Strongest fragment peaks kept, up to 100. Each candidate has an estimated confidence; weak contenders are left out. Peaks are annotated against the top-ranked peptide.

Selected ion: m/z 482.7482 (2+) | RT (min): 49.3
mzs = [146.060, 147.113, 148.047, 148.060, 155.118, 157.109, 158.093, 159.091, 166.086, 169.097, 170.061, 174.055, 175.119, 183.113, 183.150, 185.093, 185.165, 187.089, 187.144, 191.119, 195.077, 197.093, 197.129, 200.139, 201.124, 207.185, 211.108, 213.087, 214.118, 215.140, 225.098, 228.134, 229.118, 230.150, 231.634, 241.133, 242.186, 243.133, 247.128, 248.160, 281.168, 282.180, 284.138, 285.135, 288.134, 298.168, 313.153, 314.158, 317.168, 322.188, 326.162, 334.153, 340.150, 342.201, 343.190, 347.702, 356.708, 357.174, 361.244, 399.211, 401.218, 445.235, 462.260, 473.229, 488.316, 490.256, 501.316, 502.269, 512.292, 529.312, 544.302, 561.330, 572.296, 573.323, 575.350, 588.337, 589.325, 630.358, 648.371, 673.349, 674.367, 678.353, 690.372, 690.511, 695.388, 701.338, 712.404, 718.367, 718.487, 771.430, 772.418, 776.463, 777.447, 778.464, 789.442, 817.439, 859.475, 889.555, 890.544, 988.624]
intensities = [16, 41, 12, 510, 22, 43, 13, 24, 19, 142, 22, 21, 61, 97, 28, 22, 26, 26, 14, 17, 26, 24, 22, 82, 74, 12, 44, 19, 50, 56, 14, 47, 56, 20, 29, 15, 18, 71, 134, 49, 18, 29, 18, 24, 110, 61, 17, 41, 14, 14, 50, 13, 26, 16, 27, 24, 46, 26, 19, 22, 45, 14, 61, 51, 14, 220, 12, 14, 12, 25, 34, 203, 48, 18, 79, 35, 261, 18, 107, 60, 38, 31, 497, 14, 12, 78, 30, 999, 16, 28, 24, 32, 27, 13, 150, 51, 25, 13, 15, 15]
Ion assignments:
- 148.060: y1
- 247.128: y2
- 343.190: b2
- 490.256: b3
- 589.325: b4
- 718.367: b5
- 817.439: b6
- 229.118: y2-18
- 326.162: b2-17
- 473.229: b3-17
- 572.296: b4-17
- 701.338: b5-17
- 462.260: a3
- 561.330: a4
- 690.372: a5
- 789.442: a6
- 334.153: WF internal
- 159.091: immonium W
ID: RWFVEVE
Reliability: 95%
Modified residues: none | Molecular formula: C46H65N11O12 | Theoretical neutral mass: 963.4814 Da | Precursor mass error: +0.4 ppm | Share of listed intensity explained: 56% | Bond coverage: 5 of 6 | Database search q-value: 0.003 | Organism: Homo sapiens | Order not fixed by the main ion series: R1-W2

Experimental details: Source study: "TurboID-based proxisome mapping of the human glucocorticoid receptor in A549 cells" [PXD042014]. The sample derives from Homo sapiens. Doxycycline-induced TurboID-GR A549 cells biotin-labelled 2 h with ligand; RIPA lysis, streptavidin sepharose pull-down, on-bead trypsin digestion, C18 cleanup; nanoLC (Aurora C18, 90 min) Q Exactive HF, DDA top-12, label-free. Experimental condition: strain: A549; material: cells; extract: streptavidin pull-down of biotinylated proteins. The peptides come from proteins digested with trypsin. For these measurements the instrument was Q Exactive HF and fragmentation was done by HCD.